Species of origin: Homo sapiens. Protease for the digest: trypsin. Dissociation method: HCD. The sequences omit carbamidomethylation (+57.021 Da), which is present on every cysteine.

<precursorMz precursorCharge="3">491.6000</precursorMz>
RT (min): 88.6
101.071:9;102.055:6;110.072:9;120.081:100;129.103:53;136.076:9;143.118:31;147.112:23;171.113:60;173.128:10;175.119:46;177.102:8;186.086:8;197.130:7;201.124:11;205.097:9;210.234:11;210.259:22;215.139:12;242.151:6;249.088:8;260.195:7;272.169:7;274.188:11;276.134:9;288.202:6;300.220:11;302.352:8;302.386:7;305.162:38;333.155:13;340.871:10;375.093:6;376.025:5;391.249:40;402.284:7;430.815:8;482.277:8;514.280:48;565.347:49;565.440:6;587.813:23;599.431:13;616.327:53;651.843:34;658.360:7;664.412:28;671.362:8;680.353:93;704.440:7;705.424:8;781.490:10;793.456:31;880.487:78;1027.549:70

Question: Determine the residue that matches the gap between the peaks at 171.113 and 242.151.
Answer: Gap: 71.038 | Match: alanine (A) | Residue mass: 71.037

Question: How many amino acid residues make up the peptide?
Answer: The peptide has 13 residues.

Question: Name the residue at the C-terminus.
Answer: The residue is arginine (R).

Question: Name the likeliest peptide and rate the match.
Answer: IGAGFFSEVYKVR (confident)

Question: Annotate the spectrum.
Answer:
mz,ion
102.055,Imm-E
120.081,Imm-F
136.076,Imm-Y
143.118,a2+
171.113,b2+
175.119,y1+
177.102,int(GF-CO)
186.086,int(GAG)
205.097,int(GF)
242.151,b3+
274.188,y2+
276.134,int(AGF)
333.155,int(GAGF)
402.284,y3+
514.280,y8++
565.347,y4+
587.813,y9++
616.327,y10++
651.843,y11++
664.412,y5+
671.362,y12-H2O++
680.353,b7+
793.456,y6+
880.487,y7+
1027.549,y8+

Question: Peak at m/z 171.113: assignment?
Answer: That's b2+ at m/z 171.113, in other words the first 2 residues (IG), charge 1+.

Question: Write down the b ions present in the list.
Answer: b2, b3 and b7.

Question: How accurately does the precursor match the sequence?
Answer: A theoretical m/z of 491.6014 puts the error at -2.8 ppm.